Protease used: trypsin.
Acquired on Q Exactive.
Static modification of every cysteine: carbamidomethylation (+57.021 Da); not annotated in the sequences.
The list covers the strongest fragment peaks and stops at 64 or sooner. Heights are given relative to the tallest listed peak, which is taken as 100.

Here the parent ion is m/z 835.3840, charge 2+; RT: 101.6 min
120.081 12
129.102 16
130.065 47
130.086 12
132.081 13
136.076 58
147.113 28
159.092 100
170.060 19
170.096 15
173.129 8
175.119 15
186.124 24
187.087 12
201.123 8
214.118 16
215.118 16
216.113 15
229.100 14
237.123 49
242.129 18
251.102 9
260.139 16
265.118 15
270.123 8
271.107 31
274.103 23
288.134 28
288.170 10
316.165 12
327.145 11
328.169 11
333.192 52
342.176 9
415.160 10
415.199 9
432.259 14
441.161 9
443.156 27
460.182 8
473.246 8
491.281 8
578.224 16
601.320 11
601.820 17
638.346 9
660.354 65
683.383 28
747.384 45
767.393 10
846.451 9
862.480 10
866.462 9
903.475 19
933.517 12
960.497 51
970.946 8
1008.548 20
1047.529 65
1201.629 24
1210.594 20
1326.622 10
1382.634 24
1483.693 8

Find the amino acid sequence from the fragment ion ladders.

Taking the precursor at m/z 835.3840 with its charge of 2+, we get a neutral mass of 1668.753 Da.

y ions, from the C-terminus, starting at water plus a proton (19.018):
y1 147.113: +128.095 = K
y2 333.192: +186.079 = W
y3 432.259: +99.067 = V
y5 660.354: +228.095 = perhaps D + L/I, or E + V, or M + P, or N + N (order unknown)
y6 747.384: +87.030 = S
y7 846.451: +99.067 = V
y8 903.475: +57.024 = G
y9 960.497: +57.022 = G
y10 1047.529: +87.032 = S
y11 1210.594: +163.065 = Y
y13 1382.634: +172.040 = perhaps D + G (order unknown)
y14 1483.693: +101.059 = T
Last y -> MH+ (whole peptide): 186.07 = W

From the N-terminus, the b series, with one proton (1.007) as its origin:
b2 288.134: +287.127 = perhaps M + R, or T + W (order unknown)
b4 460.182: +172.048 = perhaps D + G (order unknown)

Partial sequence: WT<gap 172.048>YSGGVS<gap 228.095>VWK.

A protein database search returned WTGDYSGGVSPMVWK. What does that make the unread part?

GD weighs 172.048, for the gap of 172.048.
PM weighs 228.093, for the gap of 228.095.
Its calculated mass is 1668.761 Da, and the precursor gives 1668.753.

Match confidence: very high, 99%
What each peak is:
- y1+, 147.113
- y2+, 333.192
- y3+, 432.259
- y5+, 660.354
- y6+, 747.384
- y7+, 846.451
- y8+, 903.475
- y9+, 960.497
- y10+, 1047.529
- y11+, 1210.594
- y13+, 1382.634
- y14+, 1483.693
- b2+, 288.134
- b4+, 460.182
- y1-H2O+, 129.102
- y1-NH3+, 130.086
- y2-NH3+, 316.165
- b2-H2O+, 270.123
- b3-H2O+, 327.145
- a2+, 260.139
- internal-GGV, 214.118
- internal-PM, 229.100
- internal-YS, 251.102
- internal-TGD, 274.103
- internal-PMV, 328.169
- internal-VSPM, 415.199
- imm Y, 136.076
- imm W, 159.092